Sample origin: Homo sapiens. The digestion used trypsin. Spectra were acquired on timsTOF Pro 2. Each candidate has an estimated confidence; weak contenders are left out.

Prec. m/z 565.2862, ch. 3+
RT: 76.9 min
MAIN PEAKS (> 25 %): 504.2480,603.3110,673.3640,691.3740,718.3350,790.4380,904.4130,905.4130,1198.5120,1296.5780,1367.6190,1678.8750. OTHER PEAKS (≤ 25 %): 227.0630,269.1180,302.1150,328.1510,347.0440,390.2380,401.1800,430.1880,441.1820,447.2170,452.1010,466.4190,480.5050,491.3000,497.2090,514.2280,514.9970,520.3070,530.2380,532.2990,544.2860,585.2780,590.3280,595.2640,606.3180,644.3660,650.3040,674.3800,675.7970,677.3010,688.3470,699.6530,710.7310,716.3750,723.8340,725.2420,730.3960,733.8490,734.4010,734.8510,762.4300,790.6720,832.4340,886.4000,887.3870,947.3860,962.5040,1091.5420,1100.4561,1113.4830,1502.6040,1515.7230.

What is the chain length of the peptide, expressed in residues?
Number of residues: 15.

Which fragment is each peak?
302.1150 [internal-WD], 401.1800 [internal-VWD], 430.1880 [y4-NH3], 447.2170 [y4], 504.2480 [y5], 590.3280 [b5], 603.3110 [y6], 673.3640 [b6-H2O], 691.3740 [b6], 718.3350 [y7], 790.4380 [b7], 886.4000 [y8-H2O], 887.3870 [y8-NH3], 904.4130 [y8], 1091.5420 [b9]

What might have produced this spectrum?
KNISFTVWDVGGQDK
Confidence: very strong

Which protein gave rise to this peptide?
ADP-ribosylation factor 1 (ARF1, P84077), residues 59 to 73; it is shared, with other genes numbering 1.